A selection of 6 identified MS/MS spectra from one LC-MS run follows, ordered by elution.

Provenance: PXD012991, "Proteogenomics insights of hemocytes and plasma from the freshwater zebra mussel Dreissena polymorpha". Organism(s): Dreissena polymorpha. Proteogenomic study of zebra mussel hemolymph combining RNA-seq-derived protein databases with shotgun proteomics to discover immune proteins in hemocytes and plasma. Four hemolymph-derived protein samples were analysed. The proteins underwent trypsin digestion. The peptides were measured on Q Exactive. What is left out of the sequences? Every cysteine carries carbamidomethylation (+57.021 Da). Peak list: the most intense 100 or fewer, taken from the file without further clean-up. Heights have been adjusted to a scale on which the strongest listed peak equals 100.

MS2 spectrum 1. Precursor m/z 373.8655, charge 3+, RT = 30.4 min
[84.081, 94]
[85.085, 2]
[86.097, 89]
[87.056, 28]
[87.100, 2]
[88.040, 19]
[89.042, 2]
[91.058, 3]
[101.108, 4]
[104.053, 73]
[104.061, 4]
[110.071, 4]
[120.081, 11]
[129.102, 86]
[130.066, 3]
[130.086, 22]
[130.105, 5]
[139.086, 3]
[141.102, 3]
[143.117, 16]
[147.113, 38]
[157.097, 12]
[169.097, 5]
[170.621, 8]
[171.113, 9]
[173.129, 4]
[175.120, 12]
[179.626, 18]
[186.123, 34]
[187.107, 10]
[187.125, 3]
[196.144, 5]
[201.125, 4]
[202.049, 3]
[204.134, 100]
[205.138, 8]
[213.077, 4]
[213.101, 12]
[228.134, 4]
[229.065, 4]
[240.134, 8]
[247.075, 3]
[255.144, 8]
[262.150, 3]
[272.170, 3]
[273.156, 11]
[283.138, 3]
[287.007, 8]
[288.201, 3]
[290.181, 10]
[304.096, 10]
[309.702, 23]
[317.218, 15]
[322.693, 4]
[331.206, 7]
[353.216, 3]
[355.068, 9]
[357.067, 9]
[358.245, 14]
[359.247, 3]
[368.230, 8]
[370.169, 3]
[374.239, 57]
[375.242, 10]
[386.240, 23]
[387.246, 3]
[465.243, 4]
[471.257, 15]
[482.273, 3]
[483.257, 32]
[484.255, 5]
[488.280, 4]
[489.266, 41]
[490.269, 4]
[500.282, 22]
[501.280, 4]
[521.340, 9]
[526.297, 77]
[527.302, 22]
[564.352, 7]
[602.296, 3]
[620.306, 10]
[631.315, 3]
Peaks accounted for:
147.113  y1
204.134  y2
317.218  y3
489.266  y5
620.306  y6
186.123  b2
273.156  b3
386.240  b4
500.282  b5
129.102  y1-H2O
130.086  y1-NH3
187.107  y2-NH3
471.257  y5-H2O
602.296  y6-H2O
169.097  b2-NH3
255.144  b3-H2O
368.230  b4-H2O
482.273  b5-H2O
483.257  b5-NH3
101.108  a1
358.245  a4
143.117  int. GL-CO
171.113  int. GL
173.129  int. SI-CO
201.125  int. SI
228.134  int. IN
247.075  int. MD
304.096  int. MDG
84.081  K-NH3 immonium
86.097  L/I immonium
87.056  N immonium
88.040  D immonium
104.053  M immonium
85.085  K-NH3 immonium M+1
87.100  L/I immonium M+1
89.042  D immonium M+1
130.105  y1-H2O M+1
187.125  b2 M+1
205.138  y2 M+1
359.247  a4 M+1
387.246  b4 M+1
484.255  b5-NH3 M+1
490.269  y5 M+1
What it could be:
  KGSINMDGLGK (0.99)

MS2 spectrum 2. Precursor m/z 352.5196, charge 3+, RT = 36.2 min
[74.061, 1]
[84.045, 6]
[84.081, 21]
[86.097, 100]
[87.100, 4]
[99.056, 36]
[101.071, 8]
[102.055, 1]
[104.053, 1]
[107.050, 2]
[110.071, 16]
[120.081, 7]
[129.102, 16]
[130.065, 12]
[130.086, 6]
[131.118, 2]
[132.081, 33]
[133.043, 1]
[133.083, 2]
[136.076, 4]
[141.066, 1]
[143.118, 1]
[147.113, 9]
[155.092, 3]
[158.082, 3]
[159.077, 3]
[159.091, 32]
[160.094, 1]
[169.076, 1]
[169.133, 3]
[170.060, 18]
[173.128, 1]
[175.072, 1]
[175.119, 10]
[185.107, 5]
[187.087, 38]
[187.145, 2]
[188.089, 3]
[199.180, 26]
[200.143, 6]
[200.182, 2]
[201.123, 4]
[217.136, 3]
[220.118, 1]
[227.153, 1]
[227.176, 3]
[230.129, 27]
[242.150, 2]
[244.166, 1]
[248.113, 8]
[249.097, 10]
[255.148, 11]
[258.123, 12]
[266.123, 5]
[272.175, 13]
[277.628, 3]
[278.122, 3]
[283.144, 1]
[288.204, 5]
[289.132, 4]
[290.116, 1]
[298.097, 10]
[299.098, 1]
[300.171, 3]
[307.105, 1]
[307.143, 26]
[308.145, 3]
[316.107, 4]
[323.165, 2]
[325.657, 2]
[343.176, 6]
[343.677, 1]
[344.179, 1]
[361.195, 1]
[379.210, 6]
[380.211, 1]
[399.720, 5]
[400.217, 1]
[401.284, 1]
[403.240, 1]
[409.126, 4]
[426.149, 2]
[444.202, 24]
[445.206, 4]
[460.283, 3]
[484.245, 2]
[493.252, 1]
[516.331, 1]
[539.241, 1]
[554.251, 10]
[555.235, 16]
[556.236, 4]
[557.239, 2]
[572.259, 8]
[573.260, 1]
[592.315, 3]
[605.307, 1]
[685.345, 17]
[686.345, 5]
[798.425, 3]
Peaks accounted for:
147.113  y1
74.061  y1^2+
307.143  y2
444.202  y3
572.259  y4
685.345  y5
343.176  y5^2+
798.425  y6
399.720  y6^2+
258.123  b2
129.102  y1-H2O
130.086  y1-NH3
289.132  y2-H2O
290.116  y2-NH3
554.251  y4-H2O
555.235  y4-NH3
278.122  y4-NH3^2+
484.245  y7-NH3^2+
230.129  a2
199.180  int. LL-CO
227.176  int. LL
242.150  int. LQ
266.123  int. QH
272.175  int. WL-CO
298.097  int. HC
300.171  int. WL
379.210  int. LQH
539.241  int. LQHC
84.045  Q-NH3 immonium
84.081  K-NH3 immonium
86.097  L/I immonium
101.071  Q immonium
110.071  H immonium
133.043  C(cam) immonium
159.091  W immonium
87.100  L/I immonium M+1
160.094  W immonium M+1
200.182  int. LL-CO M+1
299.098  int. HC M+1
308.145  y2 M+1
343.677  y5^2+ M+1
344.179  y5^2+ M+2
380.211  int. LQH M+1
445.206  y3 M+1
556.236  y4-NH3 M+1
557.239  y4-NH3 M+2
573.260  y4 M+1
686.345  y5 M+1
What it could be:
  AWLLQHCK (0.99)

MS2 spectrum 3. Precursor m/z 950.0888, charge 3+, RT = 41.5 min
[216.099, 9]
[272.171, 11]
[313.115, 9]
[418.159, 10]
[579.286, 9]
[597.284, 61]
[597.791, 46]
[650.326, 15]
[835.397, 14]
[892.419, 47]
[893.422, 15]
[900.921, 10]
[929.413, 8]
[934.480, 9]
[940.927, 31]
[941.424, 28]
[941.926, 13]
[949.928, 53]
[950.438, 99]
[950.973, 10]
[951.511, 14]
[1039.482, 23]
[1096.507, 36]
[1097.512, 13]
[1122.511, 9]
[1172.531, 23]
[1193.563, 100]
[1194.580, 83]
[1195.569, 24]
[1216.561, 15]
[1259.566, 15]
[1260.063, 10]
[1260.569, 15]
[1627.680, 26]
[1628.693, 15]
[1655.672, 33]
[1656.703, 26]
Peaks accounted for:
272.171  y2
579.286  y5
650.326  y6
835.397  y8
892.419  y9
1039.482  y10
1096.507  y11
1193.563  y12
597.284  y12^2+
1172.531  y23^2+
1259.566  y25^2+
418.159  b4
1655.672  b16
313.115  b3-H2O
1627.680  a16
597.791  y12^2+ M+1
893.422  y9 M+1
1097.512  y11 M+1
1260.063  y25^2+ M+1
1260.569  y25^2+ M+2
1628.693  a16 M+1
What it could be:
  DSQSSTTGYRDNQSGAPGFGGQAGSYPR (0.90)

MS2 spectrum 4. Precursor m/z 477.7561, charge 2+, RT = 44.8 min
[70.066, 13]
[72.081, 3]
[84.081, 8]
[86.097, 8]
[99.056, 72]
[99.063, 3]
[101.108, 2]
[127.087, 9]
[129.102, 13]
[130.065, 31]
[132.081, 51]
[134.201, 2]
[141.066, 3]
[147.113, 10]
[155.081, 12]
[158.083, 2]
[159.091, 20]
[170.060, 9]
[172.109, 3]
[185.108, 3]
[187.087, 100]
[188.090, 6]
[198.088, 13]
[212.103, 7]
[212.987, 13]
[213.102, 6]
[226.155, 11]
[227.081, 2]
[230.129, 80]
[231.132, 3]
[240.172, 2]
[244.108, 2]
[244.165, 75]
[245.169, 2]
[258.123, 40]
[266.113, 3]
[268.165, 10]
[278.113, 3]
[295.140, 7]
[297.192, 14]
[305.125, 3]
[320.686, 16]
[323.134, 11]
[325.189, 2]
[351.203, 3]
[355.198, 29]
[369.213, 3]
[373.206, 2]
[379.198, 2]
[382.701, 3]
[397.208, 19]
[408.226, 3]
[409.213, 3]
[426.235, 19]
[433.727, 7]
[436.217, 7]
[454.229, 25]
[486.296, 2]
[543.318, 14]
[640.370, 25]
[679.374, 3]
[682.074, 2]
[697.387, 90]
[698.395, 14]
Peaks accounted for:
147.113  y1
244.165  y2
373.206  y3
486.296  y4
543.318  y5
640.370  y6
320.686  y6^2+
697.387  y7
258.123  b2
129.102  y1-H2O
226.155  y2-H2O
355.198  y3-H2O
679.374  y7-H2O
433.727  y8-NH3^2+
230.129  a2
127.087  int. GP-CO
155.081  int. GP
212.103  int. GPG
244.108  int. WG
268.165  int. PGL
325.189  int. GPGL
397.208  int. PGLE
70.066  P immonium
84.081  K-NH3 immonium
86.097  L/I immonium
101.108  K immonium
159.091  W immonium
231.132  a2 M+1
245.169  y2 M+1
698.395  y7 M+1
What it could be:
  AWGPGLEPK (0.99)

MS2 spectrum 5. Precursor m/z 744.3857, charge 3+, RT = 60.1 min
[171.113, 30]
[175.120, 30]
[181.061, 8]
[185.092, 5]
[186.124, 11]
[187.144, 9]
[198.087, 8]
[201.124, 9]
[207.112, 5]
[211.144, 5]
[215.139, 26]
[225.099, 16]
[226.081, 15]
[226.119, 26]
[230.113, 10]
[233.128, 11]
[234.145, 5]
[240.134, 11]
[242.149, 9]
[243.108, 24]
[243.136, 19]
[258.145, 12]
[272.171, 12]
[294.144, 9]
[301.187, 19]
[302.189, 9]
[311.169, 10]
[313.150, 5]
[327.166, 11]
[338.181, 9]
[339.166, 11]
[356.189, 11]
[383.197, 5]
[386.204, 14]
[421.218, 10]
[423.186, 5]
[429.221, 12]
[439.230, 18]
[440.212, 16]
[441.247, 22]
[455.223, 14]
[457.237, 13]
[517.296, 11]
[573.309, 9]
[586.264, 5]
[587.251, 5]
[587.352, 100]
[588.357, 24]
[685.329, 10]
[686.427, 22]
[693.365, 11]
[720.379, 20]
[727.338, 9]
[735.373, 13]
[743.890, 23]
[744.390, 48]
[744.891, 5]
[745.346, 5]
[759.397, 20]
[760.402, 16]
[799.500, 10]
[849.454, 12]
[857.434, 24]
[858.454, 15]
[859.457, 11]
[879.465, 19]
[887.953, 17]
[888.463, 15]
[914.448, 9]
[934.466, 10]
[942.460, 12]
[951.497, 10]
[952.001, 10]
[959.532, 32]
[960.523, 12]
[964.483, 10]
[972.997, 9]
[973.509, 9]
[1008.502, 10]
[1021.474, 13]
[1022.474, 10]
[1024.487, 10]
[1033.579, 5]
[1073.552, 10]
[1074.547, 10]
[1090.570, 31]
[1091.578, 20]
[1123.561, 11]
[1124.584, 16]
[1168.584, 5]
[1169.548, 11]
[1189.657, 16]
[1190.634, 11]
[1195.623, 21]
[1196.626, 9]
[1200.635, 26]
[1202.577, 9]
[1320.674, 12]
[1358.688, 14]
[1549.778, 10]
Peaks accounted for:
587.352  y5
686.427  y6
799.500  y7
959.532  y8
1090.570  y9
1189.657  y10
1320.674  y11
1549.778  y13
887.953  y15^2+
243.108  b2
356.189  b3
457.237  b4
1073.552  y9-NH3
225.099  b2-H2O
226.081  b2-NH3
338.181  b3-H2O
339.166  b3-NH3
439.230  b4-H2O
440.212  b4-NH3
1024.487  b9-H2O
1123.561  b10-H2O
313.150  int. PTN
327.166  int. TPQ
441.247  int. PTNK
455.223  int. PQTQ
586.264  int. PQTQM
685.329  int. PQTQMV
588.357  y5 M+1
1074.547  y9-NH3 M+1
1091.578  y9 M+1
What it could be:
  QNLTPQTQMVMCIVPTNKK (0.99)

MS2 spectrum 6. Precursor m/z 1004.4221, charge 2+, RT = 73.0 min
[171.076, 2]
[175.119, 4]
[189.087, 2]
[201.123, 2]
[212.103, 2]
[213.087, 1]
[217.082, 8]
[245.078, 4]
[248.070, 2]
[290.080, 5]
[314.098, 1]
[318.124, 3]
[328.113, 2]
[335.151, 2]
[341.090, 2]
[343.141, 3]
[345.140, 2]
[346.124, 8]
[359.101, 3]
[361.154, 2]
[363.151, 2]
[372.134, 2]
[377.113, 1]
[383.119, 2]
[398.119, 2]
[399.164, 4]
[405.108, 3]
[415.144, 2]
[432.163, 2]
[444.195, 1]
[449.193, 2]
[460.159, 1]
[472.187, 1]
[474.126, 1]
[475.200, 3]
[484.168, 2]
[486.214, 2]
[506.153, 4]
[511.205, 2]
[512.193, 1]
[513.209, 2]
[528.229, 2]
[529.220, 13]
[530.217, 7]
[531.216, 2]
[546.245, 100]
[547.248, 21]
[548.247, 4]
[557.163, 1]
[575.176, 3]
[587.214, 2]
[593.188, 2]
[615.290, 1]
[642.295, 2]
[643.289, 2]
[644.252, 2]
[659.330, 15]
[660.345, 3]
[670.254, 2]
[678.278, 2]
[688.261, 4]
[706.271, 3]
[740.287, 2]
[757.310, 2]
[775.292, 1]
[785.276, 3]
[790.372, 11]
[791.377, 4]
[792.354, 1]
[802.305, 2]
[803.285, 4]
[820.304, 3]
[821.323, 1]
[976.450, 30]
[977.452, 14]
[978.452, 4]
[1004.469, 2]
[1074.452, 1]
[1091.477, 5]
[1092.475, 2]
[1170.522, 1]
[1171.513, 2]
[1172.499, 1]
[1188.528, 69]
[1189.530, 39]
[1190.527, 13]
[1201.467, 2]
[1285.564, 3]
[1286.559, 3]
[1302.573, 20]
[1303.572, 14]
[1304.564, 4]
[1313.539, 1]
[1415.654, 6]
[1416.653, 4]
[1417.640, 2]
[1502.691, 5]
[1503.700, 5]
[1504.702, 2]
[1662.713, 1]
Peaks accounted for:
175.119  y1
335.151  y2
449.193  y3
546.245  y4
659.330  y5
790.372  y6
976.450  y7
1091.477  y8
1188.528  y9
1302.573  y10
1415.654  y11
1502.691  y12
1662.713  y13
217.082  b2
346.124  b3
506.153  b4
593.188  b5
706.271  b6
432.163  y3-NH3
529.220  y4-NH3
1074.452  y8-NH3
1170.522  y9-H2O
1171.513  y9-NH3
328.113  b3-H2O
575.176  b5-H2O
688.261  b6-H2O
802.305  b7-H2O
803.285  b7-NH3
189.087  a2
678.278  a6
201.123  int. SL
212.103  int. NP
213.087  int. PD
245.078  int. DE
248.070  int. CS
290.080  int. EC
343.141  int. CSL-H2O
359.101  int. ECS-H2O
361.154  int. CSL
372.134  int. PNC
377.113  int. ECS
399.164  int. PDW
405.108  int. DEC
475.200  int. CSLN
513.209  int. NPDW
643.289  int. PDWMI
547.248  y4 M+1
548.247  y4 M+2
791.377  y6 M+1
977.452  y7 M+1
978.452  y7 M+2
1092.475  y8 M+1
1189.530  y9 M+1
1190.527  y9 M+2
1303.572  y10 M+1
1304.564  y10 M+2
1416.653  y11 M+1
1503.700  y12 M+1
1504.702  y12 M+2
What it could be:
  TDECSLNPDWMIPNCR (0.99)